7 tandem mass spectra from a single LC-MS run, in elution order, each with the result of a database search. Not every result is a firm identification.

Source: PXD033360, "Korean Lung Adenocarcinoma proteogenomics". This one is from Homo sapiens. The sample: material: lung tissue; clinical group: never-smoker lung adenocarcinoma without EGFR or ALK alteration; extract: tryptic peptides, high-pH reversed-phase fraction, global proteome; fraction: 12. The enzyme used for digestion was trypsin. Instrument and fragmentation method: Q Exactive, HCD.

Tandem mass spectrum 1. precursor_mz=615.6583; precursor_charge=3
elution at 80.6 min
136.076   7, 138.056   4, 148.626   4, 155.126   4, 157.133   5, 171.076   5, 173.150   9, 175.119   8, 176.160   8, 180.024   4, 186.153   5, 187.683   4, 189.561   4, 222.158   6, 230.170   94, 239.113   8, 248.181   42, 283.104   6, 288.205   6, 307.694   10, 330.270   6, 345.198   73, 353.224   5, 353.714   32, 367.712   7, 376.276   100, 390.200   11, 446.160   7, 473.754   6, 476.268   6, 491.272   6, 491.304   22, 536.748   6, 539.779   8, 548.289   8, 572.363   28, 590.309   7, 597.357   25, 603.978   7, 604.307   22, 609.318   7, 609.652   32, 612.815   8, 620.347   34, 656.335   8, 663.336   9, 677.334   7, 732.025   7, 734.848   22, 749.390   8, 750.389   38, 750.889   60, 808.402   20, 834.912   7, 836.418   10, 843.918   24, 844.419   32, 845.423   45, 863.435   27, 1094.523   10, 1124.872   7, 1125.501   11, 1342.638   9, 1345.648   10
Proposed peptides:
- [TMT6plex]-DLRHTENEEDK[TMT6plex] with an M+1 precursor: 99%
Formula: C71[13C]8H128N20[15N]2O28; Calculated mass: 1842.9477 Da; Bonds covered: 7 of 10; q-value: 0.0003
Explained peaks:
136.076   7 "?", 138.056   4 "?", 148.626   4 "?", 155.126   4 "?", 157.133   5 "?", 171.076   5 "?", 173.150   9 "?", 175.119   8 "?", 176.160   8 "?", 180.024   4 "?", 186.153   5 "?", 187.683   4 "?", 189.561   4 "?", 222.158   6 "?", 230.170   94 "intact tag", 239.113   8 "int HT", 248.181   42 "?", 283.104   6 "?", 288.205   6 "?", 307.694   10 "b3^2+", 330.270   6 "?", 345.198   73 "b1", 353.224   5 "?", 353.714   32 "?", 367.712   7 "b4-NH3^2+", 376.276   100 "y1", 390.200   11 "?", 446.160   7 "?", 473.754   6 "?", 476.268   6 "?", 491.272   6 "b6^2+", 491.304   22 "y2", 536.748   6 "?", 539.779   8 "b7-NH3^2+", 548.289   8 "b7^2+", 572.363   28 "?", 590.309   7 "?", 597.357   25 "b3-NH3", 603.978   7 "?", 604.307   22 "b8-NH3^2+", 609.318   7 "precursor-H2O^3+", 609.652   32 "precursor-NH3^3+", 612.815   8 "b8^2+", 620.347   34 "y3", 656.335   8 "?", 663.336   9 "?", 677.334   7 "b9^2+", 732.025   7 "?", 734.848   22 "b10^2+", 749.390   8 "y4", 750.389   38 "y10^2+", 750.889   60 "y10^2+ isotope", 808.402   20 "?", 834.912   7 "?", 836.418   10 "?", 843.918   24 "?", 844.419   32 "?", 845.423   45 "y5-H2O", 863.435   27 "y5", 1094.523   10 "?", 1124.872   7 "?", 1125.501   11 "?", 1342.638   9 "?", 1345.648   10 "?"

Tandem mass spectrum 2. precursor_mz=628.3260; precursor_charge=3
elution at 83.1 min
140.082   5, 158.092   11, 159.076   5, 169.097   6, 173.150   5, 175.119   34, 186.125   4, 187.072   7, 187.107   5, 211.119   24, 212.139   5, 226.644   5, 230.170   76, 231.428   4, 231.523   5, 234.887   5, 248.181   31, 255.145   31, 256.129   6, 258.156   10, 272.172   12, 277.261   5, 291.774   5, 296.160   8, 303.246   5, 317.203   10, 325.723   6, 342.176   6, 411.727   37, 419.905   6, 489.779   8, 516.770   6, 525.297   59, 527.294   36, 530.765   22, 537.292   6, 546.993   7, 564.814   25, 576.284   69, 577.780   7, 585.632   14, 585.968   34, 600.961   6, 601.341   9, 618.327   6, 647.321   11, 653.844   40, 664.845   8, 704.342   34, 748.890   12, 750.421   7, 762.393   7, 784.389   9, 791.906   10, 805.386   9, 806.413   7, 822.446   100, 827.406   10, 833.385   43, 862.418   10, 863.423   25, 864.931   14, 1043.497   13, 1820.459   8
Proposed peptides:
- [TMT6plex]-SGSDAGEARPPTPASPR with an M+1 precursor: 99%
Formula: C75[13C]4H129N24[15N]O28; Calculated mass: 1880.9543 Da; Bonds covered: 11 of 16; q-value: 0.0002
Explained peaks:
140.082   5 "?", 158.092   11 "y1-NH3", 159.076   5 "int AS", 169.097   6 "int PA", 173.150   5 "?", 175.119   34 "y1", 186.125   4 "?", 187.072   7 "int DA", 187.107   5 "?", 211.119   24 "?", 212.139   5 "?", 226.644   5 "?", 230.170   76 "intact tag", 231.428   4 "?", 231.523   5 "?", 234.887   5 "?", 248.181   31 "?", 255.145   31 "y2-NH3", 256.129   6 "int PAS", 258.156   10 "?", 272.172   12 "y2", 277.261   5 "?", 291.774   5 "?", 296.160   8 "int PPT", 303.246   5 "?", 317.203   10 "b1", 325.723   6 "?", 342.176   6 "y3-NH3", 411.727   37 "y8^2+", 419.905   6 "?", 489.779   8 "y9^2+", 516.770   6 "?", 525.297   59 "y10^2+", 527.294   36 "y5", 530.765   22 "b9^2+", 537.292   6 "?", 546.993   7 "?", 564.814   25 "?", 576.284   69 "b4", 577.780   7 "?", 585.632   14 "?", 585.968   34 "?", 600.961   6 "?", 601.341   9 "?", 618.327   6 "y12^2+", 647.321   11 "b5", 653.844   40 "y13^2+", 664.845   8 "?", 704.342   34 "b6", 748.890   12 "?", 750.421   7 "?", 762.393   7 "b14^2+", 784.389   9 "?", 791.906   10 "?", 805.386   9 "a7", 806.413   7 "?", 822.446   100 "y8", 827.406   10 "?", 833.385   43 "b7", 862.418   10 "?", 863.423   25 "?", 864.931   14 "?", 1043.497   13 "b9-NH3", 1820.459   8 "?"

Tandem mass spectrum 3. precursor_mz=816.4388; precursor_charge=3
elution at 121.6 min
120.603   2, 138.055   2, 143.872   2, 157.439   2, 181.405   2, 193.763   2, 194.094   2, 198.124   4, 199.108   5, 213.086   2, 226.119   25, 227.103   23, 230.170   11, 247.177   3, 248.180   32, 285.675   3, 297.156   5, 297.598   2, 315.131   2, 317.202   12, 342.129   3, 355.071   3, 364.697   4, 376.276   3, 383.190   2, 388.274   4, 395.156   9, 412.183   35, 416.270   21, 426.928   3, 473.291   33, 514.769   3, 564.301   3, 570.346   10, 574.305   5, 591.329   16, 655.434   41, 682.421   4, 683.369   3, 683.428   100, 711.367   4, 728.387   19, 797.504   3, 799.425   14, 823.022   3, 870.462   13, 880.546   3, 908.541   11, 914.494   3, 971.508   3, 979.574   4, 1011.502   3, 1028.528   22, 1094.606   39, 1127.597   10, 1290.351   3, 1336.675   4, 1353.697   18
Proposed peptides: not identified

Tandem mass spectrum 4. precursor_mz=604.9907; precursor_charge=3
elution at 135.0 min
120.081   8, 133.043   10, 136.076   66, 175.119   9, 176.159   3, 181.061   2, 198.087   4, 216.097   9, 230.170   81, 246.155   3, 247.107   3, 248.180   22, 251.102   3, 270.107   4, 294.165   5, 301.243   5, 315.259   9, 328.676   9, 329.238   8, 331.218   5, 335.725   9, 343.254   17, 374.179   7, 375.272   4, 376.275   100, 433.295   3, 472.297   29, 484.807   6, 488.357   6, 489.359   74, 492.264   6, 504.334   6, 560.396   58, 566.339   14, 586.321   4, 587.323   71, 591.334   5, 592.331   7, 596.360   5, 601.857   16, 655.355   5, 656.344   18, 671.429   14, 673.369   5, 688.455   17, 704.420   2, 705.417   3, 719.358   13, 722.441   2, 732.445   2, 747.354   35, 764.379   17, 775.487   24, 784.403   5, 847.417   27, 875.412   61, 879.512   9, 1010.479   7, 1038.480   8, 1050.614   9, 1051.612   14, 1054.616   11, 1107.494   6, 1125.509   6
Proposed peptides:
- [TMT6plex]-LEDC[Carbamidomethyl]QYSQALK[TMT6plex]: 99%
Formula: C73[13C]8H131N17[15N]2O25S; Calculated mass: 1811.9493 Da; Mass error: +0.5 ppm; Bonds covered: 10 of 10; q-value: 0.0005; Specificity: one end was not made by the enzyme
Explained peaks:
120.081   8 "?", 133.043   10 "Imm-C(cam)", 136.076   66 "Imm-Y", 175.119   9 "?", 176.159   3 "?", 181.061   2 "?", 198.087   4 "int SQ-H2O", 216.097   9 "int SQ", 230.170   81 "intact tag", 246.155   3 "?", 247.107   3 "?", 248.180   22 "?", 251.102   3 "int YS", 270.107   4 "?", 294.165   5 "?", 301.243   5 "?", 315.259   9 "a1", 328.676   9 "?", 329.238   8 "?", 331.218   5 "?", 335.725   9 "?", 343.254   17 "b1", 374.179   7 "?", 375.272   4 "?", 376.275   100 "y1", 433.295   3 "?", 472.297   29 "b2", 484.807   6 "?", 488.357   6 "?", 489.359   74 "y2", 492.264   6 "?", 504.334   6 "?", 560.396   58 "y3", 566.339   14 "?", 586.321   4 "?", 587.323   71 "b3", 591.334   5 "?", 592.331   7 "?", 596.360   5 "?", 601.857   16 "?", 655.355   5 "?", 656.344   18 "?", 671.429   14 "y4-NH3", 673.369   5 "?", 688.455   17 "y4", 704.420   2 "?", 705.417   3 "?", 719.358   13 "a4", 722.441   2 "?", 732.445   2 "?", 747.354   35 "b4", 764.379   17 "?", 775.487   24 "y5", 784.403   5 "?", 847.417   27 "a5", 875.412   61 "b5", 879.512   9 "?", 1010.479   7 "a6", 1038.480   8 "b6", 1050.614   9 "?", 1051.612   14 "?", 1054.616   11 "?", 1107.494   6 "b7-H2O", 1125.509   6 "b7"

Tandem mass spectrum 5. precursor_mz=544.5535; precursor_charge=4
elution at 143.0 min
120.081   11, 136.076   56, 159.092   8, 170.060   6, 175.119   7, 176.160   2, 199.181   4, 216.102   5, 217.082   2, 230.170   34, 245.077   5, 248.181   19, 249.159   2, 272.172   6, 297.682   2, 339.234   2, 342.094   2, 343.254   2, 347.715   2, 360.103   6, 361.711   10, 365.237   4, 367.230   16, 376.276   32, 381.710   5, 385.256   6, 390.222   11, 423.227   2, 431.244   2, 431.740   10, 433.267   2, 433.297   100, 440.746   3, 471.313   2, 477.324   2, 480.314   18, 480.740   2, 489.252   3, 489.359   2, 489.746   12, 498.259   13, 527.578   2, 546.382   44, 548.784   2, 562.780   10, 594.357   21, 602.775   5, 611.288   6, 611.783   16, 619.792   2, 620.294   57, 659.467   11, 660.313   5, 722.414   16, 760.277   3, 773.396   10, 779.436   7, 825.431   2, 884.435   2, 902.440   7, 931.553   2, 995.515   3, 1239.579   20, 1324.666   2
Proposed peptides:
- [TMT6plex]-HLNQGTDEDIYLLGK[TMT6plex] with an M+1 precursor: 99%
Formula: C91[13C]8H158N22[15N]2O30; Calculated mass: 2173.1785 Da; Bonds covered: 13 of 14; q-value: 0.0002
Explained peaks:
120.081   11 "?", 136.076   56 "Imm-Y", 159.092   8 "?", 170.060   6 "?", 175.119   7 "?", 176.160   2 "?", 199.181   4 "?", 216.102   5 "?", 217.082   2 "int TD", 230.170   34 "intact tag", 245.077   5 "int DE", 248.181   19 "?", 249.159   2 "?", 272.172   6 "?", 297.682   2 "b3^2+", 339.234   2 "a1", 342.094   2 "int DED-H2O", 343.254   2 "?", 347.715   2 "?", 360.103   6 "int DED", 361.711   10 "b4^2+", 365.237   4 "?", 367.230   16 "b1", 376.276   32 "y1", 381.710   5 "b5-NH3^2+", 385.256   6 "?", 390.222   11 "b5^2+", 423.227   2 "?", 431.244   2 "?", 431.740   10 "b6-H2O^2+", 433.267   2 "?", 433.297   100 "y2", 440.746   3 "b6^2+", 471.313   2 "?", 477.324   2 "?", 480.314   18 "b2", 480.740   2 "?", 489.252   3 "b7-H2O^2+", 489.359   2 "?", 489.746   12 "b7-NH3^2+", 498.259   13 "b7^2+", 527.578   2 "?", 546.382   44 "y3", 548.784   2 "?", 562.780   10 "b8^2+", 594.357   21 "b3", 602.775   5 "?", 611.288   6 "b9-H2O^2+", 611.783   16 "b9-NH3^2+", 619.792   2 "?", 620.294   57 "b9^2+", 659.467   11 "y4", 660.313   5 "?", 722.414   16 "b4", 760.277   3 "?", 773.396   10 "?", 779.436   7 "b5", 825.431   2 "?", 884.435   2 "?", 902.440   7 "?", 931.553   2 "?", 995.515   3 "b7", 1239.579   20 "b9", 1324.666   2 "?"

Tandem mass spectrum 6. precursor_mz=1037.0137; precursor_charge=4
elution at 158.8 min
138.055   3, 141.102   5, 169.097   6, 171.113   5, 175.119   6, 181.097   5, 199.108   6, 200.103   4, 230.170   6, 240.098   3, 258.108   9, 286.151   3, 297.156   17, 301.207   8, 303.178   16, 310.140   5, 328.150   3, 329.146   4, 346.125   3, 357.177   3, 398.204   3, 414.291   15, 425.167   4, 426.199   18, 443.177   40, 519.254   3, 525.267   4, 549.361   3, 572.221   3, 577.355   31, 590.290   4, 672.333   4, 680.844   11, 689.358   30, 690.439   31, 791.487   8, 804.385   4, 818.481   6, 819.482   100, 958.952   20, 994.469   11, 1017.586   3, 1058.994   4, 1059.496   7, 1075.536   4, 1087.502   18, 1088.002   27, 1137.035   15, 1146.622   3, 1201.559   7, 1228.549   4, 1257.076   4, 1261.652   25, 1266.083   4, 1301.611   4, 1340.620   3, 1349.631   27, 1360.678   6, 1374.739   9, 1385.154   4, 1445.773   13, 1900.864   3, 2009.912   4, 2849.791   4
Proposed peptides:
- [TMT6plex]-ALYLEPTEDLAPAQEVGEAPSQEDERSALDVASEQR with an M+2 precursor: 99%
Formula: C173[13C]4H281N46[15N]O67; Calculated mass: 4142.0130 Da; Bonds covered: 24 of 35; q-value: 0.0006
Explained peaks:
138.055   3 "?", 141.102   5 "int AP-CO", 169.097   6 "int AP", 171.113   5 "int VA", 175.119   6 "y1", 181.097   5 "int PT-H2O", 199.108   6 "int PT", 200.103   4 "int AQ", 230.170   6 "intact tag", 240.098   3 "int QE-H2O", 258.108   9 "int QE", 286.151   3 "y2-NH3", 297.156   17 "int PAQ", 301.207   8 "b1", 303.178   16 "y2", 310.140   5 "int EPT-H2O", 328.150   3 "int EPT", 329.146   4 "int AQE", 346.125   3 "int TED", 357.177   3 "int QEV", 398.204   3 "?", 414.291   15 "b2", 425.167   4 "?", 426.199   18 "int PAQE", 443.177   40 "int PTED", 519.254   3 "y4", 525.267   4 "int PAQEV", 549.361   3 "a3", 572.221   3 "?", 577.355   31 "b3", 590.290   4 "y5", 672.333   4 "y6-NH3", 680.844   11 "y12^2+", 689.358   30 "y6", 690.439   31 "b4", 791.487   8 "a5", 804.385   4 "y7", 818.481   6 "?", 819.482   100 "b5", 958.952   20 "y17^2+", 994.469   11 "y18^2+", 1017.586   3 "b7", 1058.994   4 "y19^2+", 1059.496   7 "y19^2+ isotope", 1075.536   4 "y10", 1087.502   18 "y20^2+", 1088.002   27 "y20^2+ isotope", 1137.035   15 "y21^2+", 1146.622   3 "b8", 1201.559   7 "y22^2+", 1228.549   4 "?", 1257.076   4 "y23-NH3^2+", 1261.652   25 "b9", 1266.083   4 "?", 1301.611   4 "?", 1340.620   3 "y25-H2O^2+", 1349.631   27 "y25^2+", 1360.678   6 "y12", 1374.739   9 "b10", 1385.154   4 "y26^2+", 1445.773   13 "b11", 1900.864   3 "?", 2009.912   4 "?", 2849.791   4 "?"

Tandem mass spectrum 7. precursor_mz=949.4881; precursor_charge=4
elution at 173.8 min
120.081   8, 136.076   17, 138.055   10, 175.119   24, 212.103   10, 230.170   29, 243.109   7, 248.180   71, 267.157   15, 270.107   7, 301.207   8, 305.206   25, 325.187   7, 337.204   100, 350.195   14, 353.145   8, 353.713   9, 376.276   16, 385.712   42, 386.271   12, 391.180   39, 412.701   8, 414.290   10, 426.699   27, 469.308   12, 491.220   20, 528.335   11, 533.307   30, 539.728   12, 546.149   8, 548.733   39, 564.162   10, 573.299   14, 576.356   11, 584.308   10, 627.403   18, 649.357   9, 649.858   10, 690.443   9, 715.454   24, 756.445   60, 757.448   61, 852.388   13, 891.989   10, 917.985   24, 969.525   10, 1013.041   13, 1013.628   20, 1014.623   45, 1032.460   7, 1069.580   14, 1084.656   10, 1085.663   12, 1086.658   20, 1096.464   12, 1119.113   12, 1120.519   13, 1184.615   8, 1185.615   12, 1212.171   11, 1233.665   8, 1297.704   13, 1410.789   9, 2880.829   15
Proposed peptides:
- [TMT6plex]-RM[Oxidation]PC[Trioxidation]AEDYLSVVLNQLC[Carbamidomethyl]VLHEK[TMT6plex]TPVSDR: 85%
Formula: C156[13C]8H270N42[15N]2O52S3; Calculated mass: 3793.9207 Da; Mass error: +0.7 ppm; Bonds covered: 15 of 27; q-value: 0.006
Explained peaks:
120.081   8 "?", 136.076   17 "Imm-Y", 138.055   10 "?", 175.119   24 "y1", 212.103   10 "?", 230.170   29 "intact tag", 243.109   7 "?", 248.180   71 "?", 267.157   15 "b2^2+", 270.107   7 "?", 301.207   8 "?", 305.206   25 "?", 325.187   7 "?", 337.204   100 "?", 350.195   14 "?", 353.145   8 "?", 353.713   9 "?", 376.276   16 "?", 385.712   42 "?", 386.271   12 "b1", 391.180   39 "b4^2+", 412.701   8 "?", 414.290   10 "?", 426.699   27 "b5^2+", 469.308   12 "b2-CH4SO", 491.220   20 "b6^2+", 528.335   11 "?", 533.307   30 "b2", 539.728   12 "b7-H2O^2+", 546.149   8 "?", 548.733   39 "b7^2+", 564.162   10 "int PC[Trioxidation]AED", 573.299   14 "y5", 576.356   11 "?", 584.308   10 "?", 627.403   18 "?", 649.357   9 "y9^2+", 649.858   10 "y9^2+ isotope", 690.443   9 "?", 715.454   24 "?", 756.445   60 "?", 757.448   61 "?", 852.388   13 "b5", 891.989   10 "y13^2+", 917.985   24 "?", 969.525   10 "?", 1013.041   13 "y15^2+", 1013.628   20 "?", 1014.623   45 "?", 1032.460   7 "b7-CH4SO", 1069.580   14 "y16^2+", 1084.656   10 "?", 1085.663   12 "?", 1086.658   20 "?", 1096.464   12 "b7", 1119.113   12 "y17^2+", 1120.519   13 "?", 1184.615   8 "?", 1185.615   12 "?", 1212.171   11 "y19^2+", 1233.665   8 "?", 1297.704   13 "y9", 1410.789   9 "y10", 2880.829   15 "?"